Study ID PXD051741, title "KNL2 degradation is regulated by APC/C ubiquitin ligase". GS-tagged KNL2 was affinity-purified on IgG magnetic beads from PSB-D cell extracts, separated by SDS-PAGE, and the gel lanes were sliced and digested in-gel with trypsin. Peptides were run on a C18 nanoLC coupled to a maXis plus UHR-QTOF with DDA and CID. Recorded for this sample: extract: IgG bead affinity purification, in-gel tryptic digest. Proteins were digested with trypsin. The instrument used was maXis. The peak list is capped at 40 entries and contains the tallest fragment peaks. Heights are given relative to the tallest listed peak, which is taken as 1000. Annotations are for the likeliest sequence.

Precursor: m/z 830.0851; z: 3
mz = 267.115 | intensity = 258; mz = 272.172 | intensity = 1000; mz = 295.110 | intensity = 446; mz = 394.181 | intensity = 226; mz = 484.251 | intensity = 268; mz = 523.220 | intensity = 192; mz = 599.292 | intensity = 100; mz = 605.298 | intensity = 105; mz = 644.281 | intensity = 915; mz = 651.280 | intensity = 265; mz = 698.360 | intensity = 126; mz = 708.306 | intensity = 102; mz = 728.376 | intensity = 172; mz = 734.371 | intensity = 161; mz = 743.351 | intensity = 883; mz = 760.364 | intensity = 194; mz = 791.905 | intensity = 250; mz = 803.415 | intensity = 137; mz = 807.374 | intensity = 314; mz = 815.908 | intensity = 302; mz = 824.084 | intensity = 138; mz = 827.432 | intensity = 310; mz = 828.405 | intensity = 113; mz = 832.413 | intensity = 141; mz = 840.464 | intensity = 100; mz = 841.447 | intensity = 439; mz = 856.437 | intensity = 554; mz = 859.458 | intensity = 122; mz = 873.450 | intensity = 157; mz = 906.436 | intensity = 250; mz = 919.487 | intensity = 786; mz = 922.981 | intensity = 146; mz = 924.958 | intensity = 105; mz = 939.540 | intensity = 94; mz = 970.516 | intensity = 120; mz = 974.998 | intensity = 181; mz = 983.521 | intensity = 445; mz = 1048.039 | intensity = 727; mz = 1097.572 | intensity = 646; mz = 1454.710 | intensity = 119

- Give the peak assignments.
  272.172 [y(2)], 484.251 [y(4)], 644.281 [y(5)], 743.351 [y(6)], 856.437 [y(7)], 1454.710 [y(12)], 791.905 [y(13)++], 841.447 [y(14)++], 919.487 [y(16)++], 983.521 [y(17)++], 1048.039 [y(18)++], 1097.572 [y(19)++], 295.110 [b(2)], 394.181 [b(3)], 523.220 [b(4)], 651.280 [b(5)], 708.306 [b(6)], 807.374 [b(7)], 906.436 [b(8)], 760.364 [b(13)++], 873.450 [b(15)++], 922.981 [b(16)++], 974.998 [y(17)-NH3++], 267.115 [a(2)], 824.084 [precursor-H2O+++]

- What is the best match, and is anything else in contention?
  YMVEQGVVKPLC[Carbamidomethyl]DLLVC[Carbamidomethyl]PDPR
Confidence: confident, 99%

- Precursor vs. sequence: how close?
  m/z calculated: 830.0847. Resulting error: +0.4 ppm.

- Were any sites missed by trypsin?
  It has none.

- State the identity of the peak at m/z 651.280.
  Identity of m/z 651.280: b(5) - the first 5 residues (YMVEQ), charge 1+.